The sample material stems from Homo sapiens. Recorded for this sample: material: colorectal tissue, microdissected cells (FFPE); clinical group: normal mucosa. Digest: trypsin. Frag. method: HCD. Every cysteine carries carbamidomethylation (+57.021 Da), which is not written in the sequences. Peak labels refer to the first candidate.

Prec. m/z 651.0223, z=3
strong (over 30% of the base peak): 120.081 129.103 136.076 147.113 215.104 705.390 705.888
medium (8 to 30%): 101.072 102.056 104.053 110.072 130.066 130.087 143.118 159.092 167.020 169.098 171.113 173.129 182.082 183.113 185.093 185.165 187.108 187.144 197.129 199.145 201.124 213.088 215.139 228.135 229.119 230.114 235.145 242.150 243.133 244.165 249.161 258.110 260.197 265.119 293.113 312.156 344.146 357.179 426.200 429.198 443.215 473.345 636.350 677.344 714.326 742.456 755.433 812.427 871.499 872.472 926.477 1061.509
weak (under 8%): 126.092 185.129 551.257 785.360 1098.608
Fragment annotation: 147.11: y1 +K, 260.20: y2 +L, 742.46: y7, 871.50: y8 +E, 1098.61: y10 +NL, 705.39: y13++ +PDV, 812.43: y15++ +DV, 926.48: y17++ +DI, 215.10: b2 +VD, 443.22: b4 +ID, 129.10: y1-H2O, 130.09: y1-NH3, 187.11: a2, 312.16: int(DVP), 344.15: int(DID), 357.18: int(NLE), 426.20: int(PDVN), 102.06: immonium E, 705.89: y13++ iso1
Candidates, best first:
1. VDIDVPDVNLEAPEGKLK (secure)
PTMs: none; Elemental formula: C86H143N21O30; Matched intensity: 41%; Protein match: Neuroblast differentiation-associated protein AHNAK (AHNAK, Q09666)